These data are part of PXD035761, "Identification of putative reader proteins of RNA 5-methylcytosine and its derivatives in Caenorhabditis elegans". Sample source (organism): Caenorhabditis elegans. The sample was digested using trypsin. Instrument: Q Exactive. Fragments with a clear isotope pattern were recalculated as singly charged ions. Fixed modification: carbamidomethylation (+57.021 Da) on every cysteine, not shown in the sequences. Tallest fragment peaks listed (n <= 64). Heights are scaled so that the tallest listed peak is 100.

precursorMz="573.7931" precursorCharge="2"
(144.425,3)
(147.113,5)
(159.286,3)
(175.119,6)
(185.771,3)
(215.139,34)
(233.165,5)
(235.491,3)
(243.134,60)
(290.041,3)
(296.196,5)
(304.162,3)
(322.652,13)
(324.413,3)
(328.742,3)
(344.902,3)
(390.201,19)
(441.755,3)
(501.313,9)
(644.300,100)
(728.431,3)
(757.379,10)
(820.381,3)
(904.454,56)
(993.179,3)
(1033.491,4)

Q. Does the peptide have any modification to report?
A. No modifications to list.

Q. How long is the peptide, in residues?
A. Its length is 9 residues.

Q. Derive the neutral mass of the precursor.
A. 1145.572 Da, obtained as 2 × (m/z − 1.00728).

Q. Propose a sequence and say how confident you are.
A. IEFLPNEER
Confidence: secure

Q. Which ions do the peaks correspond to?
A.
  175.119 y1
  215.139 a2
  243.134 b2
  304.162 y2
  322.652 y5^2+
  390.201 b3
  644.300 y5
  757.379 y6
  904.454 y7
  1033.491 y8

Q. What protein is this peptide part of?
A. WD_REPEATS_REGION domain-containing protein (CELE_F02E9.10, A5Z2V7), residues 207 to 215.

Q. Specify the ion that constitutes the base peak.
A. The signal at m/z 644.300 is annotated y5: the last 5 residues (PNEER), charge 1+.

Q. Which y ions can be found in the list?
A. y1, y2, y5, y6, y7 and y8.